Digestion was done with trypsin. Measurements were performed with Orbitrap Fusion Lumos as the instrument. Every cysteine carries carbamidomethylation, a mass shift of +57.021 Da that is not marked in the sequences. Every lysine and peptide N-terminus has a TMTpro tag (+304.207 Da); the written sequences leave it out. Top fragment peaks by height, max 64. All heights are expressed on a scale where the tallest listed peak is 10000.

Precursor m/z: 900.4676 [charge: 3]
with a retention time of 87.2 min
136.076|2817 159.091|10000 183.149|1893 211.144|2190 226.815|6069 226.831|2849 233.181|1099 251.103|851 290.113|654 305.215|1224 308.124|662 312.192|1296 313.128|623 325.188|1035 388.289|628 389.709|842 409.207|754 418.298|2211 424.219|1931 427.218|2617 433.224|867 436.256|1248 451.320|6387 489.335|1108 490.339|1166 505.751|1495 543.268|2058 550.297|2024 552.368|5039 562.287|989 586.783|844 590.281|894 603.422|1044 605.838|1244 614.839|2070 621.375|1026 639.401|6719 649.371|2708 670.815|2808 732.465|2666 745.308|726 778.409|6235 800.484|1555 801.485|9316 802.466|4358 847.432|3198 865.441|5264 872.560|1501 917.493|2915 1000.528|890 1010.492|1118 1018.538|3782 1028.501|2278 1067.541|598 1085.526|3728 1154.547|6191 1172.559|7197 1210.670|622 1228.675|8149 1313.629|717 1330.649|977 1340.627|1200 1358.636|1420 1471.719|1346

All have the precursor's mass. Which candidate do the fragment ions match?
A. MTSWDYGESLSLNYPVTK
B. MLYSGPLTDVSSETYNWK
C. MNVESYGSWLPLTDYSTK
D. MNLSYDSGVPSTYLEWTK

Answer C: MNVESYGSWLPLTDYSTK.

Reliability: 99%
Ions assigned:
y1: 451.32
y2: 552.37
y3: 639.40
y4: 802.47
y5: 917.49
y6: 1018.54
y8: 1228.68
y8++: 614.84
b1: 436.26
b2: 550.30
b3: 649.37
b4: 778.41
b5: 865.44
b6: 1028.50
b7: 1085.53
b8: 1172.56
b9: 1358.64
b10: 1471.72
y6-H2O: 1000.53
y8-H2O: 1210.67
y8-H2O++: 605.84
b5-H2O: 847.43
b6-H2O: 1010.49
b8-H2O: 1154.55
b9-H2O: 1340.63
a3: 621.38
a9: 1330.65
LP-CO internal: 183.15
LP internal: 211.14
SY internal: 251.10
SYG-H2O internal: 290.11
SYG internal: 308.12
PLT internal: 312.19
PLTD internal: 427.22
PLTDY internal: 590.28
immonium Y: 136.08
immonium W: 159.09
cleaved tag: 305.22